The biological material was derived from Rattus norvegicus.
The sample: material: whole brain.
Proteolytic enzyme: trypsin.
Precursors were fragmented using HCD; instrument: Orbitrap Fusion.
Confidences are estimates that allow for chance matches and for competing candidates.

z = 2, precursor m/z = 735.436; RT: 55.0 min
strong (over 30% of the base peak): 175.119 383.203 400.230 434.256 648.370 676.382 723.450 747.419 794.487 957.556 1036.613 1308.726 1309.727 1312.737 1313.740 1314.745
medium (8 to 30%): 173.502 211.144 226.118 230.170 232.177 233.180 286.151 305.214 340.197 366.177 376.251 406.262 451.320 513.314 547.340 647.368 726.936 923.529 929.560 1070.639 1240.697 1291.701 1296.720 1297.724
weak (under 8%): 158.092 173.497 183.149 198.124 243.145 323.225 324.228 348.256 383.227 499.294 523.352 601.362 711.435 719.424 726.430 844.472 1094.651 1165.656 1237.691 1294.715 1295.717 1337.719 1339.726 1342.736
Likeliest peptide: [TMTpro]-ELEAPLIPQR
Estimated probability: 99%
Modified residues: a TMTpro tag on the N-terminus; Intensity explained: 50%; Bond coverage: 8 of 9; Neutral mass: 1468.857 Da
Fragment assignments: {"158.092": "y(1)-NH3", "175.119": "y(1)", "183.149": "internal-PL-CO", "198.124": "internal-PQ-CO", "211.144": "internal-PL", "226.118": "internal-PQ", "286.151": "y(2)-NH3", "305.214": "cleaved tag", "324.228": "internal-PLI", "383.203": "y(3)-NH3", "400.230": "y(3)", "406.262": "a(1)", "434.256": "b(1)", "513.314": "y(4)", "547.340": "b(2)", "676.382": "b(3)", "719.424": "a(4)", "723.450": "y(6)", "726.430": "p-H2O 2+", "726.936": "p-H2O 2+ isotope", "747.419": "b(4)", "794.487": "y(7)", "844.472": "b(5)", "923.529": "y(8)", "929.560": "a(6)", "957.556": "b(6)", "1036.613": "y(9)", "1070.639": "b(7)"}